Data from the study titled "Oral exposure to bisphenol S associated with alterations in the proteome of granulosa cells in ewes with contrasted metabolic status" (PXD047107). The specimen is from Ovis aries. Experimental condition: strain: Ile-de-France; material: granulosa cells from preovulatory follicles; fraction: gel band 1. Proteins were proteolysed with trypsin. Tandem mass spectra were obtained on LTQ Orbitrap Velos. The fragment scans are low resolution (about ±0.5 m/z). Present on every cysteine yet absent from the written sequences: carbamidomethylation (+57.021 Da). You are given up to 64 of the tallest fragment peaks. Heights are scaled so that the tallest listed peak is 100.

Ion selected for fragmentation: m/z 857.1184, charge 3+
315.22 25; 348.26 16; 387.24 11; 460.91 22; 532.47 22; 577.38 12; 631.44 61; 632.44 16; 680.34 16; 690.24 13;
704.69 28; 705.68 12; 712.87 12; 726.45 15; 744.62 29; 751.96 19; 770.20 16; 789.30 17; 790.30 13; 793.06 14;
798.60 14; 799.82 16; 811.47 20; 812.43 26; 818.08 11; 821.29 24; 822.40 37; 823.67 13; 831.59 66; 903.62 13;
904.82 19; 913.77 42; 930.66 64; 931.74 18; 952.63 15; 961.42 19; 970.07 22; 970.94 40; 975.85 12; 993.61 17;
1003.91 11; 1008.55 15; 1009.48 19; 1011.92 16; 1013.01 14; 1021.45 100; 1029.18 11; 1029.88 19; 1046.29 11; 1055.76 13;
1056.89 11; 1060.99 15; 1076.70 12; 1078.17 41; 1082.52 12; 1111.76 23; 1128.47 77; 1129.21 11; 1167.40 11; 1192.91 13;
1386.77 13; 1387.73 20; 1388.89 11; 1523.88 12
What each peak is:
- 1021.45: y19^2
- 1128.47: y21^2
- 831.59: y8
- 930.66: y9
- 631.44: y6
- 913.77: y17^2 or b17^2
- 970.94: y18^2
- 744.62: y7 or b7
- 315.22: b3
- 1111.76: b21^2
- 970.07: b18^2
- 532.47: y5
- 811.47: b15-H2O^2
- 1029.88: y10
- 904.82: b17-H2O^2 or y17-H2O^2
- 931.74: y9 M+1
- 632.44: y6 M+1
- 348.26: y3
- 726.45: b7-H2O or y7-H2O
- 1192.91: y11
- 1046.29: b20-H2O^2
Proposed peptide: NSITLTNLNPGTEYVVSIVALNSK and a sodium ion in place of a proton (+21.982 Da), position not fixed by the fragments
Probability correct: 90%
Precursor neutral mass: 2568.333 Da